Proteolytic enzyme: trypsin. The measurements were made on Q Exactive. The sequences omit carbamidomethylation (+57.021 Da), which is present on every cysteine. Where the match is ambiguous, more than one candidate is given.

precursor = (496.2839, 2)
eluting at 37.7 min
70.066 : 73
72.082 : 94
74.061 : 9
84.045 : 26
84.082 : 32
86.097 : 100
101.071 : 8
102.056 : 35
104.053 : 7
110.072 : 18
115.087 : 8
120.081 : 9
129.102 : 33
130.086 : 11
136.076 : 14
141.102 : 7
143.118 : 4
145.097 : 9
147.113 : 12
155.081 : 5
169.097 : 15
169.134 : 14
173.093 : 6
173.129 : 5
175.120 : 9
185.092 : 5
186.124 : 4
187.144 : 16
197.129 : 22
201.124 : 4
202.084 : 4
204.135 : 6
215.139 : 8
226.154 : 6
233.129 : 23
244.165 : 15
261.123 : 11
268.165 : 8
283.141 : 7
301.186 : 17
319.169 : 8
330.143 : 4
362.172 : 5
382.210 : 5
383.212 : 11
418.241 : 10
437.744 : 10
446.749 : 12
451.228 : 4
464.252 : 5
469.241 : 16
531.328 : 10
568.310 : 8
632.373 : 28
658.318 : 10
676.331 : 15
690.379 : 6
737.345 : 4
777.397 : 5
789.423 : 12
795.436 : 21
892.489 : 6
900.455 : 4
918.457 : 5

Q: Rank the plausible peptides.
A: {"VPYTLVSGR": "high"}

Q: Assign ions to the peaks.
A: 175.120 is y1 +R; 319.169 is y3 +SG; 418.241 is y4 +V; 531.328 is y5 +L; 632.373 is y6 +T; 795.436 is y7 +Y; 892.489 is y8 +P; 446.749 is y8 2+; 197.129 is b2 +VP; 437.744 is y8-H2O 2+; 169.134 is a2; 187.144 is internal TL-CO; 215.139 is internal TL; 233.129 is internal PY-CO; 261.123 is internal PY; 362.172 is internal PYT; 70.066 is immonium P; 72.082 is immonium V; 74.061 is immonium T; 86.097 is immonium L/I; 136.076 is immonium Y

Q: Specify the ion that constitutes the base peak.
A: mz=86.097; ion=immonium L/I; description=the immonium ion of leucine or isoleucine